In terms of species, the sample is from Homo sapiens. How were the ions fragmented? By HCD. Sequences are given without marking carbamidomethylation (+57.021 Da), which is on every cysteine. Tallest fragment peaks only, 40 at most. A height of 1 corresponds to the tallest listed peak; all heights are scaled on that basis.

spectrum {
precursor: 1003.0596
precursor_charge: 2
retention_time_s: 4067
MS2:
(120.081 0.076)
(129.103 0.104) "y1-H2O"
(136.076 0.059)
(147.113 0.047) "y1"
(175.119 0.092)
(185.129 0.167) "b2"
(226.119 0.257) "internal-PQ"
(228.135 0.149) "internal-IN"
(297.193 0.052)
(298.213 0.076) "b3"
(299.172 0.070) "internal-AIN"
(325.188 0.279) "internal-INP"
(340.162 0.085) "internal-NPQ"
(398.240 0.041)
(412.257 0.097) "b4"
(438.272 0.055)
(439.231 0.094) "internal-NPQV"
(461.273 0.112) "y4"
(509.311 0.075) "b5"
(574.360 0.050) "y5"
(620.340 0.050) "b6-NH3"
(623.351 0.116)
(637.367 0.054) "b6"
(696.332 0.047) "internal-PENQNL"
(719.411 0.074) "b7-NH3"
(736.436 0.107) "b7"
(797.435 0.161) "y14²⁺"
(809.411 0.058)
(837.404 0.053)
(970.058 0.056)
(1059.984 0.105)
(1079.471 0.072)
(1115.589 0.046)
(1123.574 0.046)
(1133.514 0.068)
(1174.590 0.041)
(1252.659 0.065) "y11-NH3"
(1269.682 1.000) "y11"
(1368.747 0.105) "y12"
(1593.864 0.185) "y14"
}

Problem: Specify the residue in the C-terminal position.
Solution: It is lysine (K).

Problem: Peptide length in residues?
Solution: Length: 18 residues.

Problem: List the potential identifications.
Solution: IAINPQVPENQNLISNIK, firm

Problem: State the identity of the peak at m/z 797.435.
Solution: The ion at m/z 797.435 is y14²⁺, corresponding to the last 14 residues (PQVPENQNLISNIK), charge 2+.

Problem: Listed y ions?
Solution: y1, y4, y5, y11, y12 and y14.